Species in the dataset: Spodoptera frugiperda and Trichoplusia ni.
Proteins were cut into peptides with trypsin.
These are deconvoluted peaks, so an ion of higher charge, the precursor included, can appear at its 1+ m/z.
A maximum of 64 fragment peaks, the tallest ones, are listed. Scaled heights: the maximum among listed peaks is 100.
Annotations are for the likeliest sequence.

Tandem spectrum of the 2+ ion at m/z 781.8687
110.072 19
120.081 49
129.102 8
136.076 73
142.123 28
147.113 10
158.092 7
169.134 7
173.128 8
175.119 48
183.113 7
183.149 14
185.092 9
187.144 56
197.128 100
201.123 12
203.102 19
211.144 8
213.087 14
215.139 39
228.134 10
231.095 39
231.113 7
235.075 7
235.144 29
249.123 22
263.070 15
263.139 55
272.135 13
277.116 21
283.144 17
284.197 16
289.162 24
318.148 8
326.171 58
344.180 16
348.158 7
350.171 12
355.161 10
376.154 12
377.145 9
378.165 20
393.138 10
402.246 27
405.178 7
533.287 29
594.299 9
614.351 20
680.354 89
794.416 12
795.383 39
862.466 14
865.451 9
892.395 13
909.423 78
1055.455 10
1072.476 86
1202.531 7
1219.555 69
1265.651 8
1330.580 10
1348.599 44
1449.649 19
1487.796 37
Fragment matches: 175.12: y1; 289.16: y2; 402.25: y3; 533.29: y4; 680.35: y5; 795.38: y6; 909.42: y7; 1219.56: y9; 1348.60: y10; 1449.65: y11; 215.14: b2; 344.18: b3; 158.09: y1-NH3; 272.14: y2-NH3; 892.40: y7-NH3; 1055.46: y8-NH3; 1202.53: y9-NH3; 1330.58: y10-H2O; 197.13: b2-H2O; 326.17: b3-H2O; 187.14: a2; 203.10: internal-TE-CO; 213.09: internal-TE-H2O; 228.13: internal-LN; 231.10: internal-TE; 249.12: internal-EF-CO; 277.12: internal-EF; 377.15: internal-NDF; 378.17: internal-TEF; 393.14: internal-YND; 120.08: immonium F; 136.08: immonium Y
Proposed peptides: {"ITEFYNDFMLNR": 0.99}
PTMs: none
Molecular formula: C71H103N17O21S
Calculated mass: 1561.7235 Da
Error: -0.4 ppm
Backbone bonds with an ion: 10 of 11
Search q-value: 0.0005
Neutral mass: 1561.723 Da
Residues whose order the peaks leave open: F4-Y5